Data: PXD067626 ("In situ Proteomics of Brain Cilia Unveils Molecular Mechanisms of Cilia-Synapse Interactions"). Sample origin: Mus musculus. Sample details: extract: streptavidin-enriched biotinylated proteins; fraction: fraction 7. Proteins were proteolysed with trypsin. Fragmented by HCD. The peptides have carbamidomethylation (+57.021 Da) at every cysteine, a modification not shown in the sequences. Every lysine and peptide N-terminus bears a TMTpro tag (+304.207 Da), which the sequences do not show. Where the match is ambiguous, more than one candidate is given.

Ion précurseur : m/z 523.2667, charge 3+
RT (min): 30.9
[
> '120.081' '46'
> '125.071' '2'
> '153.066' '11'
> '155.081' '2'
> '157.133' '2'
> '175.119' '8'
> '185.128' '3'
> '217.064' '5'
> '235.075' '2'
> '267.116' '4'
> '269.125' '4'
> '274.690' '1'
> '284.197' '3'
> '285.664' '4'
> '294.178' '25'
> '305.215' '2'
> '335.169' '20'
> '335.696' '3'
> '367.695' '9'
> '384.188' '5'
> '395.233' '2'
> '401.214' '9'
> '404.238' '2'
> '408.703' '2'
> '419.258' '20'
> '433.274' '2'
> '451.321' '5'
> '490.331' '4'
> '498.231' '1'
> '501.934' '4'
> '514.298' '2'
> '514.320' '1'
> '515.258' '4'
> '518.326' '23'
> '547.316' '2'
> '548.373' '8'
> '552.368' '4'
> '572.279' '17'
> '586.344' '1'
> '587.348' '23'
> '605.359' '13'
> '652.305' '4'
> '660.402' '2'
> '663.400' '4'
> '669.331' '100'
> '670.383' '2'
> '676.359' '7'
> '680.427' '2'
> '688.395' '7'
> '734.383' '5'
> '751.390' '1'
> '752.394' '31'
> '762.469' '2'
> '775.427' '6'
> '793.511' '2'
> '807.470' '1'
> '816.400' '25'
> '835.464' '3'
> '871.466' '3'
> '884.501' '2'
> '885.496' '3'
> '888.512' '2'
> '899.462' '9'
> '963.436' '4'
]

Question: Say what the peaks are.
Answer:
- y1 +R, 175.12
- y3 +PE, 401.21
- y4 +N, 515.26
- y5 +G, 572.28
- y6 +P, 669.33
- y6^2+, 335.17
- y7 +F, 816.40
- y7^2+, 408.70
- y8 +M(+15.99), 963.44
- b1 +N, 419.26
- b2 +V, 518.33
- b3 +S, 605.36
- b4 +M(+15.99), 752.39
- b5 +F, 899.46
- y3-NH3, 384.19
- y4-NH3, 498.23
- y6-NH3, 652.31
- b3-H2O, 587.35
- b4-CH4SO, 688.40
- b4-H2O, 734.38
- b5-CH4SO, 835.46
- a2, 490.33
- a5, 871.47
- prec-CH4SO^3+, 501.93
- internal PG, 155.08
- internal SM(+15.99)-H2O, 217.06
- internal SM(+15.99), 235.08
- internal PGN, 269.13
- immonium F, 120.08
- intact tag, 305.22

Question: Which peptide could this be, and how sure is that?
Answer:
1) NVSM(+15.99)FPGNPER - 99%

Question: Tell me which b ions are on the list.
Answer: b1, b2, b3, b4 and b5.

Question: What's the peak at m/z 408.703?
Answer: Ion: y7^2+. m/z: 408.703. Corresponds to the last 7 residues (FPGNPER), charge 2+.

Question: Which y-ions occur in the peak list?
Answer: y1, y3, y4, y5, y6, y7 and y8.

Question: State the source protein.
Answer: Solute carrier family 12 member 5 (Slc12a5, Q91V14), residues 833 to 843.